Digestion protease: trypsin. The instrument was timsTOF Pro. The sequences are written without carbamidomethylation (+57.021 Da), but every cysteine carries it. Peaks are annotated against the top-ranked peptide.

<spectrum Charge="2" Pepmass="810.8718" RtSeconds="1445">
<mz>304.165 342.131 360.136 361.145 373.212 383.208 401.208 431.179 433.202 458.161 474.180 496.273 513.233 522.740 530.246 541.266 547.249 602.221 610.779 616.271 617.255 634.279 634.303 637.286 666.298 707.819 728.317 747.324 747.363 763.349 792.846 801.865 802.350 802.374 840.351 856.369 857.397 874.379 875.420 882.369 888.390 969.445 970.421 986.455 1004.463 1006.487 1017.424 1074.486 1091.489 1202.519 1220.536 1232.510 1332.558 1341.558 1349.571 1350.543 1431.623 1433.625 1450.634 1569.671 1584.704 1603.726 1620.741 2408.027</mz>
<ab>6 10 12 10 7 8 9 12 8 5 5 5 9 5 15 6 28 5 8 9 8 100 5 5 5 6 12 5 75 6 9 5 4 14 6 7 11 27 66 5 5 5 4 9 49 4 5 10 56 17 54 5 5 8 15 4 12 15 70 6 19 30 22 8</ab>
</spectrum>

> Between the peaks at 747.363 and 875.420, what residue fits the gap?
That is a gap of 128.057, so it matches glutamine (Q) (residue mass 128.059).

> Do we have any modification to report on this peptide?
No, nothing to report.

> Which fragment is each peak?
304.17,y2 +ER
433.20,y3 +E
547.25,y4 +N
634.28,y5 +S
747.36,y6 +L
875.42,y7 +Q
1004.46,y8 +E
1091.49,y9 +S
1220.54,y10 +E
610.78,y10++
1349.57,y11 +E
1450.63,y12 +T
401.21,b4
530.25,b5 +E
874.38,b8 +SEQ
1074.49,b10 +LS
616.27,y5-H2O
617.26,y5-NH3
857.40,y7-H2O
986.46,y8-H2O
1202.52,y10-H2O
1332.56,y11-NH3
666.30,y11-H2O++
1433.63,y12-NH3
728.32,b7-H2O
856.37,b8-H2O
969.45,b9-H2O
970.42,b9-NH3
801.87,prec-H2O++
802.35,prec-NH3++
1620.74,prec
474.18,internal ESEQ

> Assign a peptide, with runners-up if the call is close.
AVTEESEQLSNEER - 99%

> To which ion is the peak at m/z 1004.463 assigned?
m/z 1004.463 = y8; the last 8 residues (EQLSNEER), charge 1+.

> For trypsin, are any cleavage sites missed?
No, none.

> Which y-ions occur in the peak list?
y2, y3, y4, y5, y6, y7, y8, y9, y10, y11 and y12.